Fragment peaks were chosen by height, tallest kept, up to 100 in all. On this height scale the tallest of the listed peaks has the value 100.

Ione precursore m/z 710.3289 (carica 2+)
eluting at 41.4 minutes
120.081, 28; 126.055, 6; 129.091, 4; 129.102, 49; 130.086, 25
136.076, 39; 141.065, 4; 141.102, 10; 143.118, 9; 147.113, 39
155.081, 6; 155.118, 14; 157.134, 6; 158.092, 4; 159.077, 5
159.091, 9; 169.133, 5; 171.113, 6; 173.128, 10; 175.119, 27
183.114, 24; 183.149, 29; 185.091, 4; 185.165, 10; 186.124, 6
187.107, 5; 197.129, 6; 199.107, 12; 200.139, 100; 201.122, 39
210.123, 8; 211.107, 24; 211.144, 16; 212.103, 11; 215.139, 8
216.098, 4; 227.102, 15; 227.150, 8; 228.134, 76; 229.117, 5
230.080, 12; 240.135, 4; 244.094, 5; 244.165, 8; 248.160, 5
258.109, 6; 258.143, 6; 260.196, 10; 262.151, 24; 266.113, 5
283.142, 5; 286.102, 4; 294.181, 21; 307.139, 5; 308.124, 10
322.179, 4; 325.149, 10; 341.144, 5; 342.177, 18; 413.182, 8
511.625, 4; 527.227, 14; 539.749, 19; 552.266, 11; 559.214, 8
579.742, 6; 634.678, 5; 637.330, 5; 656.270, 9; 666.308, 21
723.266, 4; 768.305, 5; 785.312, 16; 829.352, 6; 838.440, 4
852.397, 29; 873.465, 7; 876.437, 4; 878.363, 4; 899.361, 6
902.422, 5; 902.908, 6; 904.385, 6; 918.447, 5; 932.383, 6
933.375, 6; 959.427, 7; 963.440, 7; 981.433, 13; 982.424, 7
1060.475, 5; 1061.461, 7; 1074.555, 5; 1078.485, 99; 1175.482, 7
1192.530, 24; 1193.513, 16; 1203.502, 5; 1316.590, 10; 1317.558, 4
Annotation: immonium F 120.081, y1-H2O 129.102, y1-NH3 130.086, y1 147.113, immonium W 159.091, int. PE-CO 199.107, a2 200.139, b2-H2O 210.123, b2-NH3 211.107, int. NP 212.103, int. NE-CO 216.098, int. PE 227.102, b2 228.134, int. NE 244.094, y2 294.181, b3-NH3 325.149, int. NPE 341.144, b3 342.177, int. PEW 413.182, int. NPEW 527.227, y8++ 539.749, y4 552.266, int. EWNE 559.214, int. PEWNE 656.270, y5 666.308, int. PEWNEE 785.312, y6 852.397, y7 981.433, y8-H2O 1060.475, y8-NH3 1061.461, y8 1078.485, y9 1192.530
Putative IDs:
#1 NLNPEWNEEFK (secure, 99%)
PTMs: none
Precursor error: -2.4 ppm
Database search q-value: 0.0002
Measured neutral mass: 1418.643 Da

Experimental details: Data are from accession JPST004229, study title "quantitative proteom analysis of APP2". Biological source: Arabidopsis thaliana. Digestion protease: trypsin. The fragmentation method was HCD, and the measurements were made on Orbitrap Exploris 480.